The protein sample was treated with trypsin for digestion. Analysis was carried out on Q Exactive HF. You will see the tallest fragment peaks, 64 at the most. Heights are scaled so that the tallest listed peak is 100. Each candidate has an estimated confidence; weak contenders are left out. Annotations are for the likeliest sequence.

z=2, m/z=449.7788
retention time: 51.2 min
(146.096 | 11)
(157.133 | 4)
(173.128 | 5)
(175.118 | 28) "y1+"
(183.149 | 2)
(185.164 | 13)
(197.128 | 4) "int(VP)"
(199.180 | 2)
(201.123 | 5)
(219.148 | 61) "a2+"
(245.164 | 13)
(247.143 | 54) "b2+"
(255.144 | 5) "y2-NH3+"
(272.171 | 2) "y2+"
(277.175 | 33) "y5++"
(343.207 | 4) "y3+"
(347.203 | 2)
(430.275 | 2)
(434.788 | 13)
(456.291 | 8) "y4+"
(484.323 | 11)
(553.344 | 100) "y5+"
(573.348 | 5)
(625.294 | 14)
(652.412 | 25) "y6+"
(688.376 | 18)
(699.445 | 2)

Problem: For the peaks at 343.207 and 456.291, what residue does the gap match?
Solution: A residue mass of 113.084, that of leucine or isoleucine (L/I), matches the observed gap of 113.084.

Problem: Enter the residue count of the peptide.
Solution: Residues: 8.

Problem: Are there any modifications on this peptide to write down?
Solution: No, nothing to report.

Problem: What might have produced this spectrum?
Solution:
  FVVPLAPR (very high)

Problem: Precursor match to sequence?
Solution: The computed m/z is 449.7791; the error is therefore -0.6 ppm.